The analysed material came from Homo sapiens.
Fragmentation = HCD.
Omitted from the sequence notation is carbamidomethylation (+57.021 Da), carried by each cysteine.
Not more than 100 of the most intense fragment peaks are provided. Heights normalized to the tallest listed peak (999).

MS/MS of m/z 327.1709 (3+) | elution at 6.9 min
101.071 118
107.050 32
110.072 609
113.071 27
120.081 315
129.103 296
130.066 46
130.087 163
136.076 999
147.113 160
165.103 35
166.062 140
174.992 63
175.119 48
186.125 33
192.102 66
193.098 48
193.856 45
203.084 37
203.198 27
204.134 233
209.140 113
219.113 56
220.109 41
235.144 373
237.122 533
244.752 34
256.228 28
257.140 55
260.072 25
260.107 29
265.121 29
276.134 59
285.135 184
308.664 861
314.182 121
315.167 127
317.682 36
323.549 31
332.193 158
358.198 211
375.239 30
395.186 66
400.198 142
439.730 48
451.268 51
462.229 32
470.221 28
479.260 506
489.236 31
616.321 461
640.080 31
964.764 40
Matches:
1. TYVHFQGK, 99%
PTMs: none
Formula: C46H66N12O12
Calculated mass: 978.4923 Da
Precursor error: -1.5 ppm
Explained intensity: 79%
Bond coverage: 7 of 7
Observed mass: 978.491 Da
Order not fixed by the main ion series: none
Fragment ions: 101.071 immonium Q, 110.072 immonium H, 120.081 immonium F, 129.103 y1-H2O, 130.087 y1-NH3, 136.076 immonium Y, 147.113 y1, 186.125 y2-H2O, 204.134 y2, 237.122 a2, 257.140 internal HF-CO, 265.121 b2, 276.134 internal FQ, 285.135 internal HF, 308.664 y5 2+, 314.182 y3-H2O, 315.167 y3-NH3, 332.193 y3, 358.198 y6 2+, 400.198 internal YVH, 439.730 y7 2+, 479.260 y4, 616.321 y5